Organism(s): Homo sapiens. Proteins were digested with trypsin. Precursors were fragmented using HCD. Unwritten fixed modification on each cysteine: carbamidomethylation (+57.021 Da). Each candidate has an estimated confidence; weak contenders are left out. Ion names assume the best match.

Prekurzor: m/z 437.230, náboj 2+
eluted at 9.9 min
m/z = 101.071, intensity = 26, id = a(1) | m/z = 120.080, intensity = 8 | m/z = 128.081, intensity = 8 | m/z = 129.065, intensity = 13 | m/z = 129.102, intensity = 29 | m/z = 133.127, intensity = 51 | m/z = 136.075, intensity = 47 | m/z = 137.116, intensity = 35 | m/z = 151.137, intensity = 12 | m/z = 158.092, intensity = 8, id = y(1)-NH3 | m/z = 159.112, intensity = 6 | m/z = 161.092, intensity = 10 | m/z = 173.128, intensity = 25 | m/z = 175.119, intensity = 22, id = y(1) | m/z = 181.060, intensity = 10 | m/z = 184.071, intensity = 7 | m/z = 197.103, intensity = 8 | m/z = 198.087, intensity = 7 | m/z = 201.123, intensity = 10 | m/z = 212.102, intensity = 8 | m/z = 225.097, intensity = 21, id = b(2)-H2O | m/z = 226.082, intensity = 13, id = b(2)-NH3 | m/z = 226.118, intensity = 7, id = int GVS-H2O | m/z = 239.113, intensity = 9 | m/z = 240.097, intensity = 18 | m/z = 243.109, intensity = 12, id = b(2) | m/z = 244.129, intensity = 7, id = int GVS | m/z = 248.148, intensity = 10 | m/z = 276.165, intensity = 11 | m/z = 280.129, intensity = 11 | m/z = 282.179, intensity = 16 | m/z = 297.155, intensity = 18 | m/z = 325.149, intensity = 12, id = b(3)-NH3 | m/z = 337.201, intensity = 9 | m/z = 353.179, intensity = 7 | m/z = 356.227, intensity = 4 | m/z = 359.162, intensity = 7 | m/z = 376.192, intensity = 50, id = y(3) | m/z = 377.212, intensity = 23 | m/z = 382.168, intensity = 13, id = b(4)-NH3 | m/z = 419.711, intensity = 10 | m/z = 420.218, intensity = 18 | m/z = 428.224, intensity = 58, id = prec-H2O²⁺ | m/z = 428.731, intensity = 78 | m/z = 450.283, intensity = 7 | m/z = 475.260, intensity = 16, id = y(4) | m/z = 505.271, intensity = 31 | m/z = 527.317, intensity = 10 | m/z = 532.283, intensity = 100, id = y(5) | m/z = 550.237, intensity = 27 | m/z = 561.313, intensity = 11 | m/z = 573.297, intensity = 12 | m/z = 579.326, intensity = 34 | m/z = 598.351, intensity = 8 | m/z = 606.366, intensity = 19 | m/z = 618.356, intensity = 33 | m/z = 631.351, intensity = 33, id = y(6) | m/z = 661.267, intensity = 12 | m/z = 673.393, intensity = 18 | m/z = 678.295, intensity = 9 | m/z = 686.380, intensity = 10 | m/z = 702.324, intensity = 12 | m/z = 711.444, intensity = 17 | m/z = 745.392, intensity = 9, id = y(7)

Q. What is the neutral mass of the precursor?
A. The calculation (m/z − 1.00728) × 2 returns 872.445 Da.

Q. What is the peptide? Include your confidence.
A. QNVGVSNR (99%)

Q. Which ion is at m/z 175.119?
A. The peak at m/z 175.119 is y(1): the last residue (R), charge 1+.

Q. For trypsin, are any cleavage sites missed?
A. Zero.